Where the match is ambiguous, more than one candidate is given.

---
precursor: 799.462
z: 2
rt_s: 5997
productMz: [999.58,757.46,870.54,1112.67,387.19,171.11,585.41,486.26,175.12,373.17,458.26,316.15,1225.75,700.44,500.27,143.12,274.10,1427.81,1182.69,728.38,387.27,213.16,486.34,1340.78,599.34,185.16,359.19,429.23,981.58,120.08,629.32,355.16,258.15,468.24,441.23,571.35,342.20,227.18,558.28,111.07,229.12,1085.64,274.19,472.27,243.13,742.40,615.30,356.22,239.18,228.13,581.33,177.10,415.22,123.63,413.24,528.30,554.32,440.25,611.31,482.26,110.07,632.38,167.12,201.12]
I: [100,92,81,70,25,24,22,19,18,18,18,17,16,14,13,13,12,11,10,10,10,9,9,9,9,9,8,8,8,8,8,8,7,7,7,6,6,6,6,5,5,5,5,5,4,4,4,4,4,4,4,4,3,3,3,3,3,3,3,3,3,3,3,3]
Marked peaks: y9+ = 999.58, y7+ = 757.46, y8+ = 870.54, y10+ = 1112.67, int. ASDL = 387.19, b2+ = 171.11, y5+ = 585.41, b5+ = 486.26, y1+ = 175.12, b4+ = 373.17, a5+ = 458.26, int. SDL = 316.15, y11+ = 1225.75, y6+ = 700.44, a2+ = 143.12, int. ASD = 274.10, y13+ = 1427.81, b7+ = 728.38, y3+ = 387.27, int. VL = 213.16, y4+ = 486.34, y12+ = 1340.78, b6+ = 599.34, int. VL-CO = 185.16, int. SDLL = 429.23, y9-H2O+ = 981.58, b4-H2O+ = 355.16, b3+ = 258.15, b5-H2O+ = 468.24, a6+ = 571.35, int. DLL = 342.20, int. LL = 227.18, int. DL = 229.12, y2+ = 274.19, int. LE = 243.13, int. LLE = 356.22, b6-H2O+ = 581.33, int. LELG = 413.24, int. DL-CO = 201.12
First choice: VASDLLELGDVVLVR
P(correct): 99%
Modifications: none
Calculated mass: 1596.9087 Da
Cleavages seen: 13 of 14
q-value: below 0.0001
Organism: Paracoccus denitrificans
Observed mass: 1596.909 Da

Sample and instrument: The sample analysed here came from Paracoccus denitrificans SD1. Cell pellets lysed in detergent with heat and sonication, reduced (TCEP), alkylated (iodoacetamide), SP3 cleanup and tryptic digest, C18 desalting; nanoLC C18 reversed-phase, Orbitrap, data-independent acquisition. The sample: material: cells. Digest: trypsin. For these measurements the instrument was Orbitrap Exploris 480 and fragmentation was done by HCD.